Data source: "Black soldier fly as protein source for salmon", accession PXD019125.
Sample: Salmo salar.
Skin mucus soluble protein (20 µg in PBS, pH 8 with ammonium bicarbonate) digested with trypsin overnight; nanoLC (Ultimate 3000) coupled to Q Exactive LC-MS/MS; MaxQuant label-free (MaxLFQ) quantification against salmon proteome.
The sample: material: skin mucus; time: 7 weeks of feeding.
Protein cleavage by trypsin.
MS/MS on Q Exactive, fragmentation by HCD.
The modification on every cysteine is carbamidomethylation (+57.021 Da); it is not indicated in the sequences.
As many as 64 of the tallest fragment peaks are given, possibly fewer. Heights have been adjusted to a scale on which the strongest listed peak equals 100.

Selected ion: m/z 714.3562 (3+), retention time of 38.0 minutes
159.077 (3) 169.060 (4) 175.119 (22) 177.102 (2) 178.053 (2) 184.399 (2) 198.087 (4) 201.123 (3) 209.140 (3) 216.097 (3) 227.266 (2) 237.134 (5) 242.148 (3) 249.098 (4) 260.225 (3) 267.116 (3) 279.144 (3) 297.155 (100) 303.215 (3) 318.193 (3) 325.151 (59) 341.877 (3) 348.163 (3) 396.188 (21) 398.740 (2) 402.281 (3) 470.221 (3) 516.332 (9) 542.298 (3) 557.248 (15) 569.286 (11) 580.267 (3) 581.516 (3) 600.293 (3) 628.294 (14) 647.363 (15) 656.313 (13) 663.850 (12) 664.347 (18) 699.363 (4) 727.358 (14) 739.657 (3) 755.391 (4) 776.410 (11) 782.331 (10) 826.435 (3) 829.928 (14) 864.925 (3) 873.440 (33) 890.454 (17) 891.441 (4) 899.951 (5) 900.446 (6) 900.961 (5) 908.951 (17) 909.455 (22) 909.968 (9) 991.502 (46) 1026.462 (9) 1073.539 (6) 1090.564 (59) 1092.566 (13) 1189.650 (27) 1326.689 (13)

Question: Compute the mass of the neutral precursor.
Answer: 2140.047 Da [(m/z − 1.00728) × 3].

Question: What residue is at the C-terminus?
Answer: The residue is arginine (R).

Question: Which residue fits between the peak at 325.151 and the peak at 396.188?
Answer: Peak-to-peak difference 71.037; matches alanine (A), residue mass 71.037.

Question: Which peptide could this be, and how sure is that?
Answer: (-17.03)-QGGVASGFQHVVTNEMNVKR
Confidence in the match: confident, 99%

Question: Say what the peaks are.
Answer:
* 175.119 = y1
* 303.215 = y2
* 402.281 = y3
* 516.332 = y4
* 647.363 = y5
* 776.410 = y6
* 890.454 = y7
* 991.502 = y8
* 1090.564 = y9
* 1189.650 = y10
* 1326.689 = y11
* 663.850 = y11++
* 829.928 = y14++
* 873.440 = y15++
* 908.951 = y16++
* 169.060 = b2
* 325.151 = b4
* 396.188 = b5
* 1073.539 = y9-NH3
* 864.925 = y15-NH3++
* 899.951 = y16-H2O++
* 900.446 = y16-NH3++
* 198.087 = a3
* 297.155 = a4
* 159.077 = int(AS)
* 201.123 = int(VT)
* 209.140 = int(HV-CO)
* 216.097 = int(TN)
* 237.134 = int(HV)
* 664.347 = y11++ iso1
* 909.455 = y16++ iso1